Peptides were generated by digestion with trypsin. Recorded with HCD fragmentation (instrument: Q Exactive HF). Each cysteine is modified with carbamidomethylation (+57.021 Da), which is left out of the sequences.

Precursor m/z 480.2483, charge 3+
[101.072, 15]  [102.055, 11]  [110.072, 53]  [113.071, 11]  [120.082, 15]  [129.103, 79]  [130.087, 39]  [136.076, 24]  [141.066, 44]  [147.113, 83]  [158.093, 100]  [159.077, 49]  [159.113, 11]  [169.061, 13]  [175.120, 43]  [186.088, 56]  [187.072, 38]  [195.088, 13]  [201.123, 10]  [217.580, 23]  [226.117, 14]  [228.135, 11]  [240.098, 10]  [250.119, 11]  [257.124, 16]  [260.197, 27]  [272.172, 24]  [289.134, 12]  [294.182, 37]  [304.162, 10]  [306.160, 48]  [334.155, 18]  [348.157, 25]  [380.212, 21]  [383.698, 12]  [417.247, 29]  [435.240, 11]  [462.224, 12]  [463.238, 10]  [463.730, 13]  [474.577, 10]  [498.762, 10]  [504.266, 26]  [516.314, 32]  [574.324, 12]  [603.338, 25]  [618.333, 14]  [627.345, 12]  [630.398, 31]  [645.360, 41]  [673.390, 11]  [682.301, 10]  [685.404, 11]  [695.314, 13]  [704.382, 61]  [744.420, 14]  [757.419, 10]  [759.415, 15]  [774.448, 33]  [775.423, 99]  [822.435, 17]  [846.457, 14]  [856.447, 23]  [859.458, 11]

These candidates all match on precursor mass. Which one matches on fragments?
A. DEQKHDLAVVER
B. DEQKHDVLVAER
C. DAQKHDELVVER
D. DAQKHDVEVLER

Final answer: D, DAQKHDVEVLER. Matches among the b and y ions: 2 for A, 3 for B, 8 for C and 12 for D.

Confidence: 0.99
Fragment annotation:
imm Q	101.072
imm E	102.055
imm H	110.072
y1-NH3	158.093
a2	159.077
b2-H2O	169.061
y1	175.120
b2	187.072
y2	304.162
b6²⁺	348.157
y3	417.247
b8²⁺	462.224
precursor-NH3³⁺	474.577
y8²⁺	498.762
y4	516.314
y10-NH3²⁺	618.333
y5-H2O	627.345
y5	645.360
b6	695.314
y6	744.420
y7	859.458